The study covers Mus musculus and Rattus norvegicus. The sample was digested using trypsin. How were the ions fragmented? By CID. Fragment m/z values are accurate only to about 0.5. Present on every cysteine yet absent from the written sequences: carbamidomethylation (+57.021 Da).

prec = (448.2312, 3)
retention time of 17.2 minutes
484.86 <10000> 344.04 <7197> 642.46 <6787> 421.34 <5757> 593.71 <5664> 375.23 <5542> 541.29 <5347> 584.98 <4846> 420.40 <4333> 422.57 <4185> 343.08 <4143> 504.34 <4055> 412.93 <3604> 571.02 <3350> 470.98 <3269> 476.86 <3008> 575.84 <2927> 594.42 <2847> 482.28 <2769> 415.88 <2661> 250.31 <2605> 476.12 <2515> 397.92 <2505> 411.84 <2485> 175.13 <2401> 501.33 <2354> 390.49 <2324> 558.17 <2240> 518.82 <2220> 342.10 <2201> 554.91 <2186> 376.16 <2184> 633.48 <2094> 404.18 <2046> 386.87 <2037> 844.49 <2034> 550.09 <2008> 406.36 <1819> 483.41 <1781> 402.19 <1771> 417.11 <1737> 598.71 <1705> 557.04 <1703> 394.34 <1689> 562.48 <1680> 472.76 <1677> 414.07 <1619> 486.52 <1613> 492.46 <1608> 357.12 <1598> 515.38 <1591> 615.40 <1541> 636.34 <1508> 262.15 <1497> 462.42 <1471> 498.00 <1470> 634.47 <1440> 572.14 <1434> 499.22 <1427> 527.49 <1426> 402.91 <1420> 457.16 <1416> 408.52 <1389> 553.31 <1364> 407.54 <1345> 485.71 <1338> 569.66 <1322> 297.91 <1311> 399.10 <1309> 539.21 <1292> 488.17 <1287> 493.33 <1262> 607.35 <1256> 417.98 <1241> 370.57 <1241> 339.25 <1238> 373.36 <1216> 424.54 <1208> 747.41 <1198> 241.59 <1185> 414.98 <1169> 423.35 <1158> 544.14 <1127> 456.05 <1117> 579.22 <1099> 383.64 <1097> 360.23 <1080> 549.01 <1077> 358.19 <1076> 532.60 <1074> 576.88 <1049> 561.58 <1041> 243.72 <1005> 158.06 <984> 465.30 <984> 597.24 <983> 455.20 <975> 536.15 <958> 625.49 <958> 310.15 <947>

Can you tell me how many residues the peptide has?
Residues: 12.

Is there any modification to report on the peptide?
None.

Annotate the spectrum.
175.13 is y1, 262.15 is y2, 375.23 is y3, 504.34 is y4, 747.41 is y7, 844.49 is y8, 593.71 is y11^2, 343.08 is b3, 420.40 is b8^2, 484.86 is b9^2, 541.29 is b10^2, 584.98 is b11^2

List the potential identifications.
RGERPGGEELSR
Chance of being right: 0.99
Other contenders: nothing close